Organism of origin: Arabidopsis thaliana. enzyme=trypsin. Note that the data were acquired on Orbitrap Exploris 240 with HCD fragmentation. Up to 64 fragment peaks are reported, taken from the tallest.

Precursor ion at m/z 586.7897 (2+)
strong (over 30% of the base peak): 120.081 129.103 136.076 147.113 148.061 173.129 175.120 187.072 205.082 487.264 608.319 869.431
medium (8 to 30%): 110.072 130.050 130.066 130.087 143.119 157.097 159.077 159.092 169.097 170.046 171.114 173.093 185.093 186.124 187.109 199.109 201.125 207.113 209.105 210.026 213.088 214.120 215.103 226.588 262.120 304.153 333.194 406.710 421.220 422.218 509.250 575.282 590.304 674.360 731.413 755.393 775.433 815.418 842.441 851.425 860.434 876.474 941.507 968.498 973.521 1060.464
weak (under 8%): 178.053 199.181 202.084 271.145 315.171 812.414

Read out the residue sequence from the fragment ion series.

The precursor at m/z 586.7897 with charge 2+ has a neutral mass of 1171.565 Da.

Series: y; read from: C-terminus; start: water plus a proton (19.018):
y1 148.061: +129.043 = E
y2 205.082: +57.021 = G
y3 304.153: +99.071 = V
Spacing between the final y ion and MH+: 868.42 = a gap of unknown composition

The b series is read from the N-terminus and starts from a proton (1.007):
b2 209.105: +208.098 = a gap that fits A + H (order open)
b? 422.218: +213.113 = a gap that fits G + R, or N + V (order open)
b? 509.250: +87.032 = S
b? 608.319: +99.069 = V
b? 755.393: +147.074 = F
b? 812.414: +57.021 = G
b? 869.431: +57.017 = G
b? 968.498: +99.067 = V
MH+ - H2O - last b ion: 186.06 = a gap that fits W, or A + D, or E + G (order open)

What the steps support is <208.098><213.113>SVFGGVGE; they leave the rest open.

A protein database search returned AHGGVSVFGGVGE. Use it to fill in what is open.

208.098: AH, 208.096 by calculation
213.113: GGV, 213.111 by calculation
Calculated mass 1171.562 Da; observed 1171.565 Da.

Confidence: very high
Matched peaks: 110.072 immonium H, 120.081 immonium F, 129.103 internal GV-CO, 130.050 y1-H2O+, 148.061 y1+, 157.097 internal GV, 169.097 internal VS-H2O, 187.072 y2-H2O+, 187.109 internal VS, 205.082 y2+, 209.105 b2+, 214.120 internal GGV, 262.120 internal FGG, 304.153 y3+, 406.710 b9++, 422.218 b5+, 509.250 b6+, 590.304 b7-H2O+, 608.319 b7+, 755.393 b8+, 812.414 b9+, 851.425 b10-H2O+, 869.431 b10+, 968.498 b11+